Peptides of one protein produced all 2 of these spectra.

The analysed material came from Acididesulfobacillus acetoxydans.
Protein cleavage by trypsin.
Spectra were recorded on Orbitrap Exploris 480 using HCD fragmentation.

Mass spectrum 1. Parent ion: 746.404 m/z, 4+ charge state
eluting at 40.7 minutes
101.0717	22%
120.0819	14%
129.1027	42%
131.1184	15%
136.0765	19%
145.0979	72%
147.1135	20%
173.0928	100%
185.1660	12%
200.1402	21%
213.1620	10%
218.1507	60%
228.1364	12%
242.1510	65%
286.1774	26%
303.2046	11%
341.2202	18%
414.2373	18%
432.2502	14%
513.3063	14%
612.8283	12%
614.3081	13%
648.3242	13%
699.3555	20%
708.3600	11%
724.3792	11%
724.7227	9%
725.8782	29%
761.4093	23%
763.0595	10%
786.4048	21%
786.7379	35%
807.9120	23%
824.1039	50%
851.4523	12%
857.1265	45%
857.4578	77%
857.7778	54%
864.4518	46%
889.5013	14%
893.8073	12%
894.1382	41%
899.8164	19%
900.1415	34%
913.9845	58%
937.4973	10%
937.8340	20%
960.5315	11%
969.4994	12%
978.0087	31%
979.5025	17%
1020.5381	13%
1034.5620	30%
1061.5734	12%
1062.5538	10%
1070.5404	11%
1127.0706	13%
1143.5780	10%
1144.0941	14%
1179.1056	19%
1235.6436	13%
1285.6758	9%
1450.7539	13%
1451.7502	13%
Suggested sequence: TALQVLADTLNKYTPEYTAKITDVDAK (0.99)
Annotated peaks: y1 = 147.1135; y2 = 218.1507; y4 = 432.2502; y6 = 648.3242; y7 = 761.4093; y8 = 889.5013; y9 = 960.5315; y10 = 1061.5734; y11(2+) = 612.8283; y13 = 1450.7539; y13(2+) = 725.8782; y19(3+) = 724.3792; y20(2+) = 1143.5780; y21(2+) = 1179.1056; y21(3+) = 786.4048; y22(2+) = 1235.6436; y22(3+) = 824.1039; y23(3+) = 857.1265; y24(3+) = 899.8164; y25(3+) = 937.4973; b2 = 173.0928; b3 = 286.1774; b4 = 414.2373; b5 = 513.3063; y1-18 = 129.1027; y2-18 = 200.1402; a2 = 145.0979; VL-28 internal = 185.1660; VL internal = 213.1620; QV internal = 228.1364; LQ internal = 242.1510; LQV internal = 341.2202; imm. Q = 101.0717; imm. Y = 136.0765; y21(3+) isotope = 786.7379; y23(3+) isotope = 857.4578; y25(3+) isotope = 937.8340; y13 isotope = 1451.7502

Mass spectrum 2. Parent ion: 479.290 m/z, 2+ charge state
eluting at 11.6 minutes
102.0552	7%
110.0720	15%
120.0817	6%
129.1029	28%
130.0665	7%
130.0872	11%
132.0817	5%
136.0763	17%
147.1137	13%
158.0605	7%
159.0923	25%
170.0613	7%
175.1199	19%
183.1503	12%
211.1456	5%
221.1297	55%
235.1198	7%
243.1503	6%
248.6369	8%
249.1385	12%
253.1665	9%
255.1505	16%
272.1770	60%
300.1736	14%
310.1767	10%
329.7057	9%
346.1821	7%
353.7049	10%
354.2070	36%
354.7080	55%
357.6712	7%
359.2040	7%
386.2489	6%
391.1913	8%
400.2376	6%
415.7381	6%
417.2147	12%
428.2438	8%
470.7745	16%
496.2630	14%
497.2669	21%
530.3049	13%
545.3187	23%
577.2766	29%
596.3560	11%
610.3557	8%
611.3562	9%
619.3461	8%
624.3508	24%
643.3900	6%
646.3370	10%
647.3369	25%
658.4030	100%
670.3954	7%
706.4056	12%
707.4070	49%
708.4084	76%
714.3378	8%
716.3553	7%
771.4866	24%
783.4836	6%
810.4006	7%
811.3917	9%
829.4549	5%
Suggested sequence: WIIQNKR (0.95)
Annotated peaks: y1 = 175.1199; y4 = 545.3187; y5 = 658.4030; y5(2+) = 329.7057; y6 = 771.4866; y6(2+) = 386.2489; b2 = 300.1736; a2 = 272.1770; p-17(2+) = 470.7745; imm. W = 159.0923
Looks chimeric with: LRPQEPHWSER, 3+, precursor 478.92. Ions: y4 = 577.2766; b5 = 624.3508; y5 = 714.3378; y6 = 811.3917

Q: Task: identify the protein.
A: Dimethyl sulfoxide reductase DmsA (DEACI_1722, A0A8S0WHC7).

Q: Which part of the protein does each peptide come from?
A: WIIQNKR (298-304), TALQVLADTLNKYTPEYTAKITDVDAK (377-403).

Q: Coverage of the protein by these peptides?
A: The sequence coverage is 34 of 826 residues, equal to 4%.